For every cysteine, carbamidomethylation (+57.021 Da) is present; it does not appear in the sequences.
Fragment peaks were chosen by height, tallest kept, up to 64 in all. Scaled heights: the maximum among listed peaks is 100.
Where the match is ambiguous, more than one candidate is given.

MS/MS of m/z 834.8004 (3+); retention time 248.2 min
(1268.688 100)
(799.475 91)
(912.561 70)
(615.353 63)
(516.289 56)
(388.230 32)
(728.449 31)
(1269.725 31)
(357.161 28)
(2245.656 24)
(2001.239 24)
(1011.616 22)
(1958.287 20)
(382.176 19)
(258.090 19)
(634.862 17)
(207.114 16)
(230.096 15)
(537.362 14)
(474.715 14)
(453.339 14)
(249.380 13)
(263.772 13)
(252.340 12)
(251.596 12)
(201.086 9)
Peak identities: 388.230: y4 | 516.289: y5 +Q | 615.353: y6 +V | 728.449: y7 +L | 799.475: y8 +A | 912.561: y9 +L | 1011.616: y10 +V | 634.862: y12^2 +PC | 382.176: b3 +SFF | 207.114: a2 | 230.096: internal PC-CO | 258.090: internal PC | 357.161: internal PCV
Proposed sequence: SFFLGQGLSALLPCVLALVQGVGR
Conf.: 0.90
Modified residues: only the fixed ones
Formula: C115H188N30O30S
Calculated mass: 2501.3828 Da
Intensity explained: 61%
Backbone bonds with an ion: 9 of 23
Neutral mass: 2501.379 Da
Order not fixed by the main ion series: S1-F3, L4-L12, P13-C14, G21-R24

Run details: Biological source: Homo sapiens. Proteins were digested with trypsin. The fragments were produced by HCD.